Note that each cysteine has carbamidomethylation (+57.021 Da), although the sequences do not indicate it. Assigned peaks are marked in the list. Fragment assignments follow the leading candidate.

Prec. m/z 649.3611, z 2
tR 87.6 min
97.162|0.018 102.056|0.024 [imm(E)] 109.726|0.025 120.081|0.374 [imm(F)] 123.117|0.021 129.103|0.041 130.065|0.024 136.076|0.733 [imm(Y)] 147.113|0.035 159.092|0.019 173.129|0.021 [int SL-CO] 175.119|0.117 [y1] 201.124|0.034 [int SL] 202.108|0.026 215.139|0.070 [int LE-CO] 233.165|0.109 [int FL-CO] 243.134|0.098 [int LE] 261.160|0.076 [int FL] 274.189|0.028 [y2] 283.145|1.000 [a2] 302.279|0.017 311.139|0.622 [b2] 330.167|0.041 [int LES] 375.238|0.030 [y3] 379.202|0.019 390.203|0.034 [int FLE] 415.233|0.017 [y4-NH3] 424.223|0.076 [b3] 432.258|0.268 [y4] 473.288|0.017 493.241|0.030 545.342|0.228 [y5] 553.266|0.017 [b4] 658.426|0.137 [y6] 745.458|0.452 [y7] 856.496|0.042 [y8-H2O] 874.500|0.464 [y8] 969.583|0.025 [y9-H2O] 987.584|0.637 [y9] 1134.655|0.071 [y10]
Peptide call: YFLESLLGTVR [confident]
Modified residues: none
Intensity explained: 95%
Bonds covered: 10 of 10
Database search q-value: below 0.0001
From protein: CSN8/PSMD8/EIF3K domain-containing protein (Esi_0074_0060, D8LSK6)
Location: 173-183
Organism: Ectocarpus siliculosus
Neutral mass: 1296.708 Da
Order not fixed by the main ion series: none

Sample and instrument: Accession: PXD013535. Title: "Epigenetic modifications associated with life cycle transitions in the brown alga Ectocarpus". Organism(s): Ectocarpus siliculosus. Sample conditions: strain: Ec32; material: histones from isolated nuclei; extract: acid-extracted histones, SDS-PAGE gel band, protease digest. The protease used was trypsin. Precursors were fragmented using HCD; instrument: Q Exactive HF-X.